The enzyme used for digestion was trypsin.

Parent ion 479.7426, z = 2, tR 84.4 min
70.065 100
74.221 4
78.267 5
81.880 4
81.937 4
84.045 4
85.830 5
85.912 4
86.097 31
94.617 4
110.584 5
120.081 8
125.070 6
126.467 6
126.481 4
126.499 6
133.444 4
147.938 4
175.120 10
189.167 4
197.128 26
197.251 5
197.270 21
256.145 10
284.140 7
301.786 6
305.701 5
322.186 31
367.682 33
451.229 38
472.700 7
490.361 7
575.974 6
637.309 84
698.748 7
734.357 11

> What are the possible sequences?
[Gln->pyro-Glu]-QIPWEFR (confident)

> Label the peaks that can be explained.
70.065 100 P immonium
74.221 4 ?
78.267 5 ?
81.880 4 ?
81.937 4 ?
84.045 4 a1
85.830 5 ?
85.912 4 ?
86.097 31 L/I immonium
94.617 4 ?
110.584 5 ?
120.081 8 F immonium
125.070 6 ?
126.467 6 ?
126.481 4 ?
126.499 6 ?
133.444 4 ?
147.938 4 ?
175.120 10 y1
189.167 4 ?
197.128 26 a2
197.251 5 ?
197.270 21 ?
256.145 10 internal-PW-CO
284.140 7 internal-PW
301.786 6 ?
305.701 5 ?
322.186 31 y2
367.682 33 y5++
451.229 38 y3
472.700 7 ?
490.361 7 ?
575.974 6 ?
637.309 84 b5
698.748 7 ?
734.357 11 y5

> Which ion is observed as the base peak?
The signal at m/z 70.065 corresponds to P immonium, namely the immonium ion of proline.

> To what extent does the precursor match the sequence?
theoretical_mz=479.7427; error=-0.2 ppm.

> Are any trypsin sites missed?
No site was missed.

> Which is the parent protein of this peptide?
Phosphatidate cytidylyltransferase, mitochondrial (SMACR_01181, A0A8S8ZY13), residues 155 to 161.